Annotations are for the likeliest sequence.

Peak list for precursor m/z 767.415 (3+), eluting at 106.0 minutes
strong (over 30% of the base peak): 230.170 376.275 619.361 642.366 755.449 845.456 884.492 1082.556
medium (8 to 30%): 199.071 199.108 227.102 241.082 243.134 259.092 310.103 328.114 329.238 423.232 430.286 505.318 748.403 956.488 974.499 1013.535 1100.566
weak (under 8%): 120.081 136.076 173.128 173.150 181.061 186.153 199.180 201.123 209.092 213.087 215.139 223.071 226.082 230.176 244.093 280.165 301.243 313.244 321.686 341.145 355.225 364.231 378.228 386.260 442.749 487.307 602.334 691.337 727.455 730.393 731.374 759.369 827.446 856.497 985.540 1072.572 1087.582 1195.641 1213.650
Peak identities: 376.275 y1, 505.318 y2, 619.361 y3, 748.403 y4, 845.456 y5, 423.232 y5^2+, 974.499 y6, 1087.582 y7, 329.238 b1, 430.286 b2, 642.366 b4, 755.449 b5, 884.492 b6, 1013.535 b7, 1100.566 b8, 1213.650 b9, 487.307 y2-18, 602.334 y3-17, 730.393 y4-18, 731.374 y4-17, 827.446 y5-18, 956.488 y6-18, 1082.556 b8-18, 1195.641 b9-18, 301.243 a1, 727.455 a5, 856.497 a6, 985.540 a7, 1072.572 a8, 173.128 int SL-28, 199.108 int TP, 201.123 int SL, 209.092 int EP-18, 213.087 int PD, 215.139 int IE-28, 226.082 int EN-18, 227.102 int EP, 241.082 int EE-18, 243.134 int IE, 244.093 int EN, 259.092 int EE, 341.145 int PEN, 230.170 tag ion
Putative IDs:
1. (tmt)-VTPDIEESLLEPENEK(tmt) (confidence 99%)
Elemental formula: C95[13C]8H168N20[15N]2O36
Calculated monoisotopic mass: 2299.2201 Da
Backbone bonds with an ion: 14 of 15
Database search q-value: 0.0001
Source protein: Scaffold attachment factor B2 (SAFB2, Q14151)
Organism: Homo sapiens
Precursor neutral mass: 2299.223 Da
Order not fixed by the main ion series: P3-D4

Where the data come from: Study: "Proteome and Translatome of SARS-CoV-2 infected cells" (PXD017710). Sample from Homo sapiens. Recorded for this sample: run type: fraction series; material: cells; fraction: 1. Digestion of the proteins employed trypsin. Mass spectrometer: Q Exactive HF. Fragmentation method: HCD.